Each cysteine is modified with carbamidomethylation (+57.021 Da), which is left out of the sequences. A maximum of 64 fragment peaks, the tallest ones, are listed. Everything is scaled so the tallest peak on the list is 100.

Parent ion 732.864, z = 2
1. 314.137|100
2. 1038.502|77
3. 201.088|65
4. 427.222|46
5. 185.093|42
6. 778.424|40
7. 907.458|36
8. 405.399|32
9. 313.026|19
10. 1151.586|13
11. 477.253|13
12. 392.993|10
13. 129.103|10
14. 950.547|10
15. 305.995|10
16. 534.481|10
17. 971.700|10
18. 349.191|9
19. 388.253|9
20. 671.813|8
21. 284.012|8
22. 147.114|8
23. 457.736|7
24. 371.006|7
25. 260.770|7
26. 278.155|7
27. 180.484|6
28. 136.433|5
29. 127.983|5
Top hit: [Acetyl]-AAEIMETSIQAMK (99%)
Calculated monoisotopic mass: 1463.7000 Da | Explained intensity: 74% | Cleavages seen: 9 of 12 | Organism: Homo sapiens | Neutral mass: 1463.713 Da | Order not fixed by the main ion series: A1-A2, T7-I9
Peaks accounted for: 147.114: y1, 278.155: y2, 349.191: y3, 477.253: y4, 778.424: y7, 907.458: y8, 1038.502: y9, 1151.586: y10, 185.093: b2, 314.137: b3, 427.222: b4, 129.103: y1-H2O, 201.088: internal AE

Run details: The analysed material came from Homo sapiens. The proteins underwent trypsin digestion. How were the ions fragmented? By HCD.